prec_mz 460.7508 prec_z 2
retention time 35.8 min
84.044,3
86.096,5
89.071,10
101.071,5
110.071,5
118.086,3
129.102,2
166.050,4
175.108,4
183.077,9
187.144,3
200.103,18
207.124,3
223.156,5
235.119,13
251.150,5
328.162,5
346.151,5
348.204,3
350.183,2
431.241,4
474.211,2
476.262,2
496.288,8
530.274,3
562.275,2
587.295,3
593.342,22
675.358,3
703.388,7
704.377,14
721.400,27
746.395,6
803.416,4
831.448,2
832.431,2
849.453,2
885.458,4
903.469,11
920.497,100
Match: AQQPHIAGV
Posterior probability: 99%
Molecular formula: C40H65N13O12
Bond coverage: 8 of 8
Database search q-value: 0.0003
Protein match: Pumilio homolog 2 (PUM2, Q8TB72)
Position in protein: 289-297
Organism: Homo sapiens
Observed mass: 919.487 Da
Order not fixed by the main ion series: none
Interpreted peaks:
84.044,3 imm Q-NH3
86.096,5 imm L/I
89.071,10 n/a
101.071,5 imm Q
110.071,5 imm H
118.086,3 y1
129.102,2 n/a
166.050,4 n/a
175.108,4 y2
183.077,9 b2-NH3
187.144,3 n/a
200.103,18 b2
207.124,3 int. PH-CO
223.156,5 int. HI-CO
235.119,13 int. PH
251.150,5 int. HI
328.162,5 b3
346.151,5 n/a
348.204,3 int. PHI
350.183,2 n/a
431.241,4 n/a
474.211,2 n/a
476.262,2 int. QPHI
496.288,8 y5
530.274,3 n/a
562.275,2 b5
587.295,3 n/a
593.342,22 y6
675.358,3 b6
703.388,7 n/a
704.377,14 y7-NH3
721.400,27 y7
746.395,6 b7
803.416,4 b8
831.448,2 n/a
832.431,2 y8-NH3
849.453,2 y8
885.458,4 n/a
903.469,11 n/a
920.497,100 p

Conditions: organism=Homo sapiens. Sample details: run type: fraction series; strain: SK-N-MC expressing HLA-A*02:01; material: cells; health: Ewing sarcoma; treatment: untreated; extract: HLA class I peptides (bb7.2 immunoprecipitation); fraction: 3. Enzyme field: none; sample not digested. Spectra were acquired on Orbitrap Fusion.